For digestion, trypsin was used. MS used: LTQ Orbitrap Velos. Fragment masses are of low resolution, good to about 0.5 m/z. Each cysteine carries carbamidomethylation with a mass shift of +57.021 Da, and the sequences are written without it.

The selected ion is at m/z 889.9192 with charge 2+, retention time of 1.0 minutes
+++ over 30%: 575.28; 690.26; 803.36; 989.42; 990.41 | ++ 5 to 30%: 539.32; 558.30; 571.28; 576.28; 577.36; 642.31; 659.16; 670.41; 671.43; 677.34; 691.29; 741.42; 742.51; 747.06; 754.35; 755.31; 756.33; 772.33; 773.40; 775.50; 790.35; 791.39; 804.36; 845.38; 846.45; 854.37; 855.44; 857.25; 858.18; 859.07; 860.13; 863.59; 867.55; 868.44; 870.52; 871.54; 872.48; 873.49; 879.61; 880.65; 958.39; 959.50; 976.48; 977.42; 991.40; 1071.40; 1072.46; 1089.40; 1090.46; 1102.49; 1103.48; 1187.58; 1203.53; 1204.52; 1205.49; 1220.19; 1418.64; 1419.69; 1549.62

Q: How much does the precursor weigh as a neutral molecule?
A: By the relation M = (m/z − 1.00728) × 2, M is 1777.824 Da.

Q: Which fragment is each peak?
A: y5 (575.28), y6 (690.26), y7 (803.36), y8 (989.42), y9 (1102.49), y10 (1203.53), y12 (1418.64), y13 (1549.62), y13^2+ (775.50), b6 (677.34), b7 (790.35), b8 (976.48), b9 (1089.40), b10 (1204.52), b6-H2O (659.16), b7-H2O (772.33), b8-H2O (958.39), b9-H2O (1071.40), b10-NH3 (1187.58), y6 M+1 (691.29), b7-H2O M+1 (773.40), b7 M+1 (791.39), y7 M+1 (804.36), b8 M+1 (977.42), y8 M+1 (990.41), b9 M+1 (1090.46), y9 M+1 (1103.48), b10 M+1 (1205.49), y12 M+1 (1419.69)

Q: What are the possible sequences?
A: TQMSQTIWLDPSSER [very high]